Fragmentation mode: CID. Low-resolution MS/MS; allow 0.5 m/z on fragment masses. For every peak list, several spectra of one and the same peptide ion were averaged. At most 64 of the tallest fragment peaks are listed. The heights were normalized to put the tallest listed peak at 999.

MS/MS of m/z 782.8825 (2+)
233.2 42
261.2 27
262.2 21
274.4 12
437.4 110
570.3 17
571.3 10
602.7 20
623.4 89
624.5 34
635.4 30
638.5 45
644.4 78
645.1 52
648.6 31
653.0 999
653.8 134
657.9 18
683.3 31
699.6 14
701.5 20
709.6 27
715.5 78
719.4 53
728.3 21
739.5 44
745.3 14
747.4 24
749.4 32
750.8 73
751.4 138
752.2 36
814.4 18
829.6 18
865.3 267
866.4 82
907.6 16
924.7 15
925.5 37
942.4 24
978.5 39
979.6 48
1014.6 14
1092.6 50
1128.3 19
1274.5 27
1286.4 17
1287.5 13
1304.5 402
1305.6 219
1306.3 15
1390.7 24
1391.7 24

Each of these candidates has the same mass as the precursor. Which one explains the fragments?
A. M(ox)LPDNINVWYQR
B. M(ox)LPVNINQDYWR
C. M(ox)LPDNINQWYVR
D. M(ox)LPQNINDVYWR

Answer: C (M(ox)LPDNINQWYVR).

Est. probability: 99%
Annotation: [(233.2, "a2"), (261.2, "b2"), (437.4, "y3"), (623.4, "y4"), (624.5, "y4 13C"), (653.0, "y10²⁺"), (683.3, "b6-NH3"), (709.6, "y11²⁺"), (751.4, "y5"), (814.4, "b7"), (865.3, "y6"), (866.4, "y6 13C"), (925.5, "b8-NH3"), (942.4, "b8"), (978.5, "y7"), (1092.6, "y8"), (1274.5, "b10-NH3"), (1304.5, "y10"), (1305.6, "y10 13C"), (1390.7, "b11"), (1391.7, "b11 13C")]